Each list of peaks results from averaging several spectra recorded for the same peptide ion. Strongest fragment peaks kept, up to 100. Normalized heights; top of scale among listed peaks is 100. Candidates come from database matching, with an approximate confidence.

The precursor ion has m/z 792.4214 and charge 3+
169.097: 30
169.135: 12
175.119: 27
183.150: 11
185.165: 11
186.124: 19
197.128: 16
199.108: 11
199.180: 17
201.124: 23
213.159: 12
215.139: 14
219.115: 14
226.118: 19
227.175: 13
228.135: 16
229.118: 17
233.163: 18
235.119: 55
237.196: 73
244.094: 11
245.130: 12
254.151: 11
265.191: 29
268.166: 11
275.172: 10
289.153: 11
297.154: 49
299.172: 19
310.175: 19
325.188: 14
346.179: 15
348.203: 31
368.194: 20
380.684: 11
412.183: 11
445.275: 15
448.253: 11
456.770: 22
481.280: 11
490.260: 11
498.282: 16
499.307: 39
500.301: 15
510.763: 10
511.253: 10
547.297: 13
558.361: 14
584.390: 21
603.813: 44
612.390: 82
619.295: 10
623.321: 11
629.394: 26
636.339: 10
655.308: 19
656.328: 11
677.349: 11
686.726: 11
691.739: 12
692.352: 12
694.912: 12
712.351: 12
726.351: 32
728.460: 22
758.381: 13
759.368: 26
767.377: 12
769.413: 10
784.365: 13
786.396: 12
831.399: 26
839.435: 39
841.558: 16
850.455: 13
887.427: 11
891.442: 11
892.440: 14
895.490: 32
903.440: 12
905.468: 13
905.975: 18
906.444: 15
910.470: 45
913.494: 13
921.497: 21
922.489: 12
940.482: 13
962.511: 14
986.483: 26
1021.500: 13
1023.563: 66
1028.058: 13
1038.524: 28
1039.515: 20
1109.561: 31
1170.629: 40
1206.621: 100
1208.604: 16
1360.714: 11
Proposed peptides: {"M(ox)VVSGAGAAAIAC(cam)MN(deam)LLVALGLQK": 0.80, "MVVSGAGAAAIAC(cam)M(ox)N(deam)LLVALGLQK": 0.10}
The site of the modification is ambiguous.
Species: Escherichia coli
Labelled peaks, taking the likeliest candidate:
219.115	a2
275.172	y2
346.179	b3
445.275	y4
558.361	y5
629.394	y6
728.460	y7
831.399	b10
841.558	y8
1360.714	y12

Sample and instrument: Organism of origin: Escherichia coli. These are HCD spectra.